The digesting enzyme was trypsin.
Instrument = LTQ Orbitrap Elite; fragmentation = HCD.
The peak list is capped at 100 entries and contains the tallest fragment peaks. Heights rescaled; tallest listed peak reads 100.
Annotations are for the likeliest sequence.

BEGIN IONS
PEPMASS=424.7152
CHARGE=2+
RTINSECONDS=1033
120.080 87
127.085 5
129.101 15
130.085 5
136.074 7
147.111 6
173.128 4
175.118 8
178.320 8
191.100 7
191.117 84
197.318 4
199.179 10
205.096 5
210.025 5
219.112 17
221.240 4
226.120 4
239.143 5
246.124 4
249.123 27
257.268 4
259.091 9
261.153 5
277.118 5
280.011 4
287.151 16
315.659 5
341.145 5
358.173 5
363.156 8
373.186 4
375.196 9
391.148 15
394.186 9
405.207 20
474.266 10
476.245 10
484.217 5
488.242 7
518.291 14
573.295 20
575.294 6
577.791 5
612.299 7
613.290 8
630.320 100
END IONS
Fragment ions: 147.11: y1 +K | 261.15: y2 +N | 375.20: y3 +N | 476.25: y4 +T | 573.30: y5 +P | 287.15: y5 2+ | 630.32: y6 +G | 315.66: y6 2+ | 219.11: b2 +AF | 373.19: b4 +GP | 129.10: y1-H2O | 130.09: y1-NH3 | 358.17: y3-NH3 | 612.30: y6-H2O | 613.29: y6-NH3 | 191.12: a2 | 205.10: int(FG) | 120.08: immonium F
Candidate sequences:
* AFGPTNNK | confident
Modified residues: none
Formula: C37H57N11O12
Theoretical neutral mass: 847.4188 Da
Mass error: -3.5 ppm
Intensity explained: 64%
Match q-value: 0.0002
Residues the ladder does not order: A1-F2